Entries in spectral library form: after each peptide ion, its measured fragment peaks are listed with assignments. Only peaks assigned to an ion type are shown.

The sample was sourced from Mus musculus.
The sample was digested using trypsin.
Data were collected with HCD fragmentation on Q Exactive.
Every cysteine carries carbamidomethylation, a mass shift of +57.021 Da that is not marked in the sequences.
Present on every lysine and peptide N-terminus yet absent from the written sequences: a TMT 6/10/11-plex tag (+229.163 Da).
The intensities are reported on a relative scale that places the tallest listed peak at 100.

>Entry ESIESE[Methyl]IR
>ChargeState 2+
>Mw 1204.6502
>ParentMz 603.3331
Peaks
112.087   8 <imm. R-NH3>
158.093   22 <y1-NH3>
173.128   4 <int(SI-CO)>
175.119   77 <y1>
201.123   4 <int(SI)>
203.102   4 <int(SE[Methyl]-CO)>
230.171   100 <whole tag>
231.098   11 <int(SE[Methyl])>
271.177   16 <y2-NH3>
288.203   6 <y2>
331.218   17 <a1>
359.213   23 <b1>
418.251   6 <a2>
428.234   4 <b2-H2O>
446.245   25 <b2>
518.294   35 <y4>
531.335   10 <a3>
541.320   5 <b3-H2O>
559.330   24 <b3>
594.326   5 <p-H2O++>
647.334   4 <y5>
660.378   5 <a4>
688.372   35 <b4>
747.408   4 <a5>
757.394   20 <b5-H2O>
760.417   4 <y6>
775.404   38 <b5>
830.427   4 <y7-NH3>
847.453   24 <y7>
890.467   12 <a6>
900.453   12 <b6-H2O>
918.464   24 <b6>
//
Estimated probability: 90%

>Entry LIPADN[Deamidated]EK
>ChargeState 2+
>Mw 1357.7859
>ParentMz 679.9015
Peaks
141.103   2 <int(PA-CO)>
169.098   2 <int(PA)>
230.170   80 <whole tag>
284.124   2 <int(PAD)>
315.260   34 <a1>
343.255   100 <b1>
376.276   28 <y1>
399.152   3 <int(PADN[Deamidated])>
428.344   15 <a2>
456.339   44 <b2>
487.308   5 <y2-H2O>
505.319   68 <y2>
602.334   2 <y3-H2O>
603.320   3 <y3-NH3>
620.346   23 <y3>
735.373   4 <y4>
739.457   7 <b5>
806.413   2 <y5>
854.481   7 <b6>
885.455   2 <y6-H2O>
903.463   18 <y6>
1016.548   3 <y7>
//
Estimated probability: 99%